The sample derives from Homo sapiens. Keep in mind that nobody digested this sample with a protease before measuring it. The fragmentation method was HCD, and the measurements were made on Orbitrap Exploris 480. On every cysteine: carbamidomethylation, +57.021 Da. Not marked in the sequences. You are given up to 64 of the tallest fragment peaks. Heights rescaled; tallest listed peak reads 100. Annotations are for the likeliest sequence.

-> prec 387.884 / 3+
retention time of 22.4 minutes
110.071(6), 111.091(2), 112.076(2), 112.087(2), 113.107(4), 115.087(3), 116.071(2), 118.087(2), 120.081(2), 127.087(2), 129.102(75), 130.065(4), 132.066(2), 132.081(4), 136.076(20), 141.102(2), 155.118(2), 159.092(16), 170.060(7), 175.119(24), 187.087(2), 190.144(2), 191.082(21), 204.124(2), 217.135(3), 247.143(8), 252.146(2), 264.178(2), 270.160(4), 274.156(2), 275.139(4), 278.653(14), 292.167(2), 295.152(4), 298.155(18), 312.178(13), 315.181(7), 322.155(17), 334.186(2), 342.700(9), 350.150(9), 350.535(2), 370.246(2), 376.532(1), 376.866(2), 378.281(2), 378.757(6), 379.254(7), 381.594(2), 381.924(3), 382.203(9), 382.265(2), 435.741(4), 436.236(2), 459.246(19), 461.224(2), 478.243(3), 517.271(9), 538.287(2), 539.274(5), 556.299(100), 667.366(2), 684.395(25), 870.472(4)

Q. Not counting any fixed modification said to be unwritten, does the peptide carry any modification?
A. No, none to report.

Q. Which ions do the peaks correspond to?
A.
- 175.119: y1 +R
- 312.178: y2 +H
- 459.246: y3 +F
- 556.299: y4 +P
- 278.653: y4^2+
- 684.395: y5 +K
- 342.700: y5^2+
- 870.472: y6 +W
- 435.741: y6^2+
- 517.271: y7^2+ +Y
- 292.167: b2 +KY
- 478.243: b3 +W
- 295.152: y2-NH3
- 538.287: y4-H2O
- 539.274: y4-NH3
- 667.366: y5-NH3
- 334.186: y5-NH3^2+
- 274.156: b2-H2O
- 275.139: b2-NH3
- 382.203: prec-NH3^3+
- 315.181: int. WK
- 322.155: int. YW-CO
- 350.150: int. YW
- 110.071: imm. H
- 112.087: imm. R-NH3
- 120.081: imm. F
- 136.076: imm. Y
- 159.092: imm. W

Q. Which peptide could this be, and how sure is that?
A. KYWKPFHR
P(correct): 99%

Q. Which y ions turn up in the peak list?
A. y1, y2, y3, y4, y5, y6 and y7.

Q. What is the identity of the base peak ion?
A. At m/z 556.299: y4, corresponding to the last 4 residues (PFHR), charge 1+.

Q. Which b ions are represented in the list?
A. b2 and b3.

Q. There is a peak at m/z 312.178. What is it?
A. m/z 312.178: y2, the last 2 residues (HR), charge 1+.